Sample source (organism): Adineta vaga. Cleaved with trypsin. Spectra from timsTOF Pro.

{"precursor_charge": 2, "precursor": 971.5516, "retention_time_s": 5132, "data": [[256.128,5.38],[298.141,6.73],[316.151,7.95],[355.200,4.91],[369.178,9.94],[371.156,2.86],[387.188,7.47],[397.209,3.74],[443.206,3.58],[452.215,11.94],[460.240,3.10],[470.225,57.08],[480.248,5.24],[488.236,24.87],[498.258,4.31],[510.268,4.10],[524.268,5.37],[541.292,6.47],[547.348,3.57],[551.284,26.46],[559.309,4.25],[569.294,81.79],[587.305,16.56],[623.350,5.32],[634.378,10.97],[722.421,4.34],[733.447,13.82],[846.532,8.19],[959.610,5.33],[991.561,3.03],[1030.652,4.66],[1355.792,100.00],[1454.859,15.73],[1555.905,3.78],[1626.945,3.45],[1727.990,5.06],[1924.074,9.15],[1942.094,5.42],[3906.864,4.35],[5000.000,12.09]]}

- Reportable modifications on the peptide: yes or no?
  Modifications to report: none.

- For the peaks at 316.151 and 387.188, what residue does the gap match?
  The separation is 71.037, consistent with alanine (A) at residue mass 71.037.

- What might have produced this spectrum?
  DVTATVPNNALIVSSILSK - high, 99%

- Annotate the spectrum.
  b3-H2O 298.141
b3 316.151
b4-H2O 369.178
b4 387.188
a5 460.240
b5-H2O 470.225
b5 488.236
internal PNNAL 510.268
y5 547.348
a6 559.309
b6-H2O 569.294
b6 587.305
internal PNNALI 623.350
y6 634.378
y7 733.447
y8 846.532
y9 959.610
y10 1030.652
y13 1355.792
y14 1454.859
y15 1555.905
y16 1626.945
y17 1727.990
p 1942.094

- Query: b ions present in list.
  b3, b4, b5 and b6.

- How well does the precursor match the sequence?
  The error is +5.3 ppm, given a calculated m/z of 971.5464.